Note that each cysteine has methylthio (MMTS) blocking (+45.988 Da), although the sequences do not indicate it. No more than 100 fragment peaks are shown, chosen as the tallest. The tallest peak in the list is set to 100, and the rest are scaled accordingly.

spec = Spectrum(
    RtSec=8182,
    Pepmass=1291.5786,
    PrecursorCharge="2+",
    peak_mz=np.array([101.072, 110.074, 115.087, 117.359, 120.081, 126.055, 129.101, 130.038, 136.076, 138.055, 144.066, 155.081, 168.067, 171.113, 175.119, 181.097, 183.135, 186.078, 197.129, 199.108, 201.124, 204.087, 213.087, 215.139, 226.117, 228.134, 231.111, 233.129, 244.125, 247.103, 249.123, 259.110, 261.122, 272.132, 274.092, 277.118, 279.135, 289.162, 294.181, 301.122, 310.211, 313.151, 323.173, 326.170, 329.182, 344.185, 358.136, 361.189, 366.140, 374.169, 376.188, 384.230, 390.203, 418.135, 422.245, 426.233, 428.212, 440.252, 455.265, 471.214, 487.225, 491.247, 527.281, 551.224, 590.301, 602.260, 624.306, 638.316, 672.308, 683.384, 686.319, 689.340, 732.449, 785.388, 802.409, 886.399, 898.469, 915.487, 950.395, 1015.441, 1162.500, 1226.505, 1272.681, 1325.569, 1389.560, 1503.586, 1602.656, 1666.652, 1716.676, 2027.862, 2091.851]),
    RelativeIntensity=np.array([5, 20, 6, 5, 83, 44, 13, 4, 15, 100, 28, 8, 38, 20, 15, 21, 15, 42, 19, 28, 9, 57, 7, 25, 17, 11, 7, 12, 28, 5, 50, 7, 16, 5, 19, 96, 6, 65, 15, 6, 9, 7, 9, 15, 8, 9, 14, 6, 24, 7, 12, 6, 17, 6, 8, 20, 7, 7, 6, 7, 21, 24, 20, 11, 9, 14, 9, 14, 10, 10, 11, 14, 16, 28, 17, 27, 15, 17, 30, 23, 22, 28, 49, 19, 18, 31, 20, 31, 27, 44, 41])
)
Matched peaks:
ion	m/z
y1 +R	175.119
y2 +N	289.162
y4 +M[+15.9949]D	551.224
y8	950.395
y10 +FE	1226.505
y11 +Y	1389.560
y13 +YN	1666.652
b2 +FE	277.118
b3 +I	390.203
b4 +T	491.247
b6 +PT	689.340
y2-NH3	272.132
y4-CH4SO	487.225
y8-CH4SO	886.399
y9-CH4SO	1015.441
y10-CH4SO	1162.500
y11-CH4SO	1325.569
b2-H2O	259.110
b8-H2O	898.469
a2	249.123
internal TLN	329.182
internal PTLN	426.233
imm(F)	120.081
imm(Y)	136.076
Best hit: FEITPTLNYNYFEGNLDM[+15.9949]DNR
ID confidence: 99%
Other contenders: none in contention
Mods: oxidation on M18
Precursor mass error: -0.2 ppm
Bond coverage: 11 of 20
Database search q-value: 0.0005
Observed mass: 2581.143 Da
Order not shown by the fragments: F1-E2, P5-T6, L7-N8, Y9-N10, F12-E13, G14-D17, M18-D19

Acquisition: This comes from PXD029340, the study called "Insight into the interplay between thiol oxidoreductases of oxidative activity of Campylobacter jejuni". Sample organism: Campylobacter jejuni subsp. jejuni 81116. Digestion protease: trypsin. The instrument was Q Exactive.